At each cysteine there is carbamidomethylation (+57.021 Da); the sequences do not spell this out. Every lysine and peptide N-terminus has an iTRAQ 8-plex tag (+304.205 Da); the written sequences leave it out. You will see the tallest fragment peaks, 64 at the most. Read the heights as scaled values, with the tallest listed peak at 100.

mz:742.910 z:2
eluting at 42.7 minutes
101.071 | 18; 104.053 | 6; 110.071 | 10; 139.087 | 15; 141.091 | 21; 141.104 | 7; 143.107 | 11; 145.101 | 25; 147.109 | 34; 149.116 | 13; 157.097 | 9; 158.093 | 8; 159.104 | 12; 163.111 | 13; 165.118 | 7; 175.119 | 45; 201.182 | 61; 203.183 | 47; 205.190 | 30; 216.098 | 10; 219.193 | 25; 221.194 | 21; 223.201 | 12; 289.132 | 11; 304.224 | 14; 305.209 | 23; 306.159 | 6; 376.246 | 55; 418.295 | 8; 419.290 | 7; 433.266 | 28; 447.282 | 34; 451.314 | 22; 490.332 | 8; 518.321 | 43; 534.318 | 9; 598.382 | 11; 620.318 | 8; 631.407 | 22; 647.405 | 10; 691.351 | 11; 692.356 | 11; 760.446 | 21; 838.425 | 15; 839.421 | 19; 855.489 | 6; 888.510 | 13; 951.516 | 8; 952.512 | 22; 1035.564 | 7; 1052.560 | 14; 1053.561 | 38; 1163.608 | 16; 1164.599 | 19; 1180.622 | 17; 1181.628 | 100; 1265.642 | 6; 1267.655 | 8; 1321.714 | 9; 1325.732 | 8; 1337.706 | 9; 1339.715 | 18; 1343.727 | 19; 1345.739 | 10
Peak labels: 101.071 [immonium Q], 104.053 [immonium M], 158.093 [y1-NH3], 175.119 [y1], 289.132 [y2-NH3], 306.159 [y2], 433.266 [b1], 534.318 [b2], 620.318 [y5], 647.405 [b3], 691.351 [y6], 838.425 [y7], 951.516 [y8], 1052.560 [y9]
Best match: QTLFASQVMR [fairly high, 90%]
Modifications: only the fixed ones | Chemical formula: C58[13C]7H109N18[15N]O18S | Calculated mass: 1483.8124 Da | Explained intensity: 16% | Bond coverage: 7 of 9

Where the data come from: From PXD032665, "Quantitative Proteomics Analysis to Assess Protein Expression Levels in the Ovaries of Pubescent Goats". Sampled organism(s): Capra hircus. The sample: strain: Anhui white goat; material: ovary; itraq mix: prepubertal and pubertal ovaries. Digestion protease: trypsin. Mass spectrometer used: Q Exactive HF.